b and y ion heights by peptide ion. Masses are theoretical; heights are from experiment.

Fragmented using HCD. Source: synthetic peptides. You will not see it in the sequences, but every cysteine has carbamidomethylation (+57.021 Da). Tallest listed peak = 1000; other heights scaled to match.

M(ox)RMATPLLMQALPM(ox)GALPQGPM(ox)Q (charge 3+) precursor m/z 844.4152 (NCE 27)
(673.297, 1000) <y6>|(630.817, 981) <b11²⁺>|(1158.528, 823) <y11>|(147.076, 699) <y1>|(1373.710, 549) <b12>|
(930.490, 478) <b8>|(595.298, 406) <b10²⁺>|(391.165, 357) <y3>|(448.186, 306) <y4>|(465.749, 287) <b8²⁺>|
(1260.626, 253) <b11>|(607.269, 214) <b5>|(817.406, 207) <b7>|(1061.530, 159) <b9>|(873.432, 152) <b16²⁺>|
(531.269, 148) <b9²⁺>|(786.381, 143) <y7>|(929.974, 109) <b17²⁺>

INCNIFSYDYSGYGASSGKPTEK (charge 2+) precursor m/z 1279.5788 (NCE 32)
(474.256, 1000) <y4>|(502.208, 824) <b4>|(388.165, 564) <b3>|(1943.866, 556) <y18>|(1431.675, 533) <y14>|
(1796.797, 516) <y17>|(1546.702, 487) <y15>|(961.495, 482) <y10>|(1268.612, 468) <y13>|(1181.580, 455) <y12>|
(615.292, 419) <b5>|(1709.765, 373) <y16>|(833.436, 365) <y8>|(746.404, 289) <y7>|(228.134, 210) <b2>|
(659.372, 209) <y6>|(1166.015, 195) <y21²⁺>|(1124.558, 185) <y11>|(904.473, 129) <y9>|(1223.037, 126) <y22²⁺>|
(602.351, 116) <y5>|(762.360, 80) <b6>|(276.155, 77) <y2>|(1086.000, 64) <y20²⁺>|(972.437, 53) <y18²⁺>|
(1127.483, 52) <b9>|(1028.979, 49) <y19²⁺>|(377.203, 45) <y3>|(849.392, 40) <b7>|(1012.456, 35) <b8>|
(855.386, 34) <y16²⁺>

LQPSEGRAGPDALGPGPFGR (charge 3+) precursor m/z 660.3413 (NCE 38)
(869.437, 1000) <y18²⁺>|(871.478, 252) <y9>|(242.150, 221) <b2>|(687.357, 206) <y7>|(630.336, 137) <y6>|
(712.873, 131) <y15²⁺>|(175.119, 124) <y1>|(820.911, 119) <y17²⁺>|(533.283, 100) <y5>|(476.262, 65) <y4>|
(315.672, 61) <y6²⁺>|(1108.538, 56) <b11>|(800.441, 49) <y8>|(1140.580, 44) <y12>|(1211.617, 44) <y13>|
(777.395, 42) <y16²⁺>|(1083.558, 33) <y11>|(232.140, 23) <y2>|(238.634, 18) <y4²⁺>|(986.505, 17) <y10>|
(839.437, 16) <b8>|(379.209, 15) <y3>|(554.773, 13) <b11²⁺>|(542.283, 11) <y11²⁺>

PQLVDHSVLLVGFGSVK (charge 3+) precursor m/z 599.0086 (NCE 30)
(594.325, 1000) <y6>|(389.198, 963) <b7²⁺>|(693.393, 887) <y7>|(495.274, 818) <b9²⁺>|(806.477, 647) <y8>|
(919.561, 632) <y9>|(438.732, 624) <b8²⁺>|(226.119, 497) <b2>|(345.682, 392) <b6²⁺>|(785.454, 368) <y15²⁺>|
(551.816, 227) <b10²⁺>|(989.541, 218) <b9>|(876.457, 193) <b8>|(553.298, 181) <b5>|(537.303, 177) <y5>|
(849.483, 155) <y16²⁺>|(1018.630, 153) <y10>|(1105.662, 141) <y11>|(147.113, 130) <y1>|(339.203, 121) <b3>|
(390.235, 108) <y4>|(690.357, 102) <b6>|(1102.625, 101) <b10>|(679.377, 82) <y13²⁺>|(246.181, 80) <y2>|
(601.351, 80) <b11²⁺>|(777.389, 78) <b7>|(621.864, 61) <y12²⁺>|(728.912, 52) <y14²⁺>|(333.213, 52) <y3>|
(438.271, 27) <b4>|(629.861, 27) <b12²⁺>|(403.742, 20) <y8²⁺>

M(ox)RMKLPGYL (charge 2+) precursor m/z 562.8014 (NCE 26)
(497.254, 1000) <b8²⁺>|(676.363, 649) <b5>|(449.239, 632) <y4>|(295.165, 130) <y2>|(830.438, 79) <b7>|
(415.722, 61) <b7²⁺>|(387.212, 61) <b6²⁺>|(132.102, 33) <y1>|(435.184, 25) <b3>|(993.501, 21) <b8>|
(352.187, 20) <y3>|(773.416, 19) <b6>

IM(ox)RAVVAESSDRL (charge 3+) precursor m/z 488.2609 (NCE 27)
(577.294, 1000) <y5>|(587.333, 663) <b5>|(777.374, 555) <y7>|(706.337, 544) <y6>|(686.402, 412) <b6>|
(490.262, 335) <y4>|(294.170, 312) <b5²⁺>|(343.705, 243) <b6²⁺>|(757.439, 222) <b7>|(675.346, 101) <y12²⁺>|
(379.223, 101) <b7²⁺>|(403.230, 100) <y3>|(288.203, 98) <y2>|(876.442, 78) <y8>|(289.151, 74) <y5²⁺>|
(443.744, 73) <b8²⁺>|(244.636, 64) <b4²⁺>|(886.482, 59) <b8>|(601.828, 34) <y11²⁺>|(389.190, 32) <y7²⁺>|
(666.340, 28) <b12²⁺>|(245.635, 25) <y4²⁺>|(438.725, 23) <y8²⁺>|(487.260, 20) <b9²⁺>|(353.672, 20) <y6²⁺>|
(417.228, 19) <b3>|(132.102, 16) <y1>|(261.127, 9) <b2>|(209.118, 4) <b3²⁺>

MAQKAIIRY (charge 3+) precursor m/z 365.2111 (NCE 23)
(481.793, 1000) <y8²⁺>|(451.266, 211) <y3>|(635.388, 128) <y5>|(382.245, 107) <y6²⁺>|(564.350, 104) <y4>|
(446.274, 86) <y7²⁺>|(763.482, 79) <y6>|(338.182, 46) <y2>|(203.085, 43) <b2>|(530.276, 25) <b5>|
(282.679, 16) <y4²⁺>|(459.238, 12) <b4>|(331.143, 12) <b3>|(265.641, 11) <b5²⁺>|(182.081, 9) <y1>|
(322.183, 6) <b6²⁺>|(226.137, 6) <y3²⁺>|(456.776, 6) <b8²⁺>|(318.197, 5) <y5²⁺>|(643.360, 5) <b6>|
(230.123, 3) <b4²⁺>

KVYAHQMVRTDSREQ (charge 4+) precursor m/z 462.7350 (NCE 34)
(625.301, 1000) <y10²⁺>|(561.272, 650) <y9²⁺>|(729.349, 618) <y12²⁺>|(462.890, 596) <y11³⁺>|(540.923, 503) <y13³⁺>|
(573.946, 438) <y14³⁺>|(693.831, 401) <y11²⁺>|(519.252, 352) <y4>|(486.569, 255) <y12³⁺>|(810.881, 213) <y13²⁺>|
(495.752, 168) <y8²⁺>|(300.169, 84) <b5²⁺>|(446.218, 65) <y7²⁺>|(599.330, 63) <b5>|(735.327, 61) <y6>|
(462.271, 55) <b4>|(147.076, 46) <y1>|(634.279, 41) <y5>|(443.896, 23) <b11³⁺>|(567.955, 18) <b14³⁺>|
(228.171, 18) <b2>|(432.220, 15) <y3>|(364.198, 15) <b6²⁺>

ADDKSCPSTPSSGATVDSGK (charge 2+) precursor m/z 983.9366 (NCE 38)
(1005.485, 1000) <y11>|(291.166, 580) <y3>|(1290.617, 479) <y14>|(406.193, 396) <y4>|(517.225, 349) <b5>|
(606.309, 276) <y6>|(204.134, 272) <y2>|(505.262, 253) <y5>|(677.256, 232) <b6>|(430.193, 203) <b4>|
(821.400, 181) <y9>|(734.368, 176) <y8>|(147.113, 151) <y1>|(1106.532, 137) <y12>|(302.098, 123) <b3>|
(908.432, 119) <y10>|(962.388, 109) <b9>|(1193.564, 51) <y13>|(187.071, 49) <b2>|(774.309, 36) <b7>

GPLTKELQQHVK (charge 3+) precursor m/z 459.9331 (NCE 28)
(612.359, 1000) <y10²⁺>|(555.817, 608) <y9²⁺>|(155.081, 373) <b2>|(505.293, 187) <y8²⁺>|(147.113, 124) <y1>|
(626.351, 94) <b6>|(511.299, 87) <y4>|(881.484, 82) <y7>|(639.357, 71) <y5>|(616.343, 56) <b11²⁺>|
(246.181, 55) <y2>|(566.809, 47) <b10²⁺>|(268.166, 42) <b3>|(752.441, 37) <y6>|(376.724, 36) <y6²⁺>|
(383.240, 35) <y3>